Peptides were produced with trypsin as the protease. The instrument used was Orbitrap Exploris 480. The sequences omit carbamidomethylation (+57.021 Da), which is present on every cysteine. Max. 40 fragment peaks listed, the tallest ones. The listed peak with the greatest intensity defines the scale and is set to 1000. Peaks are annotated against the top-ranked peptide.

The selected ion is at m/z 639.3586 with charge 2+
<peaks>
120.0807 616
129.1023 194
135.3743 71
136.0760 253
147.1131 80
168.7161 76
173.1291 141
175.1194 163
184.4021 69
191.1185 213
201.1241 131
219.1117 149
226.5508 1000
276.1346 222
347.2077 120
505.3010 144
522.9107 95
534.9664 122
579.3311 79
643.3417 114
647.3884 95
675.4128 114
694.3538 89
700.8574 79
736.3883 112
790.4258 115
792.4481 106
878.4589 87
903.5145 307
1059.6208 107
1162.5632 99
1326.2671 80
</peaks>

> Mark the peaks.
y1 +K: 147.1131
y5: 505.3010
y7 +VA: 675.4128
y8 +D: 790.4258
y9 +I: 903.5145
y11 +GV: 1059.6208
b2 +FA: 219.1117
b3 +G: 276.1346
y1-H2O: 129.1023
a2: 191.1185
immonium F: 120.0807

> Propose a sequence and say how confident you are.
FAGVIDVASGTIK
Probability correct: 99%

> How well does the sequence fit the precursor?
theoretical_mz=639.3586; error=0.0 ppm.

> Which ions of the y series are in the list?
y1, y5, y7, y8, y9 and y11.

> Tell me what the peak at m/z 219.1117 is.
m/z 219.1117 is identified as b2, representing the first 2 residues (FA), charge 1+.

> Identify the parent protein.
Homoserine dehydrogenase (DAEQUDRAFT_670048, A0A165QA06, Daedalea quercina), residues 301 to 313.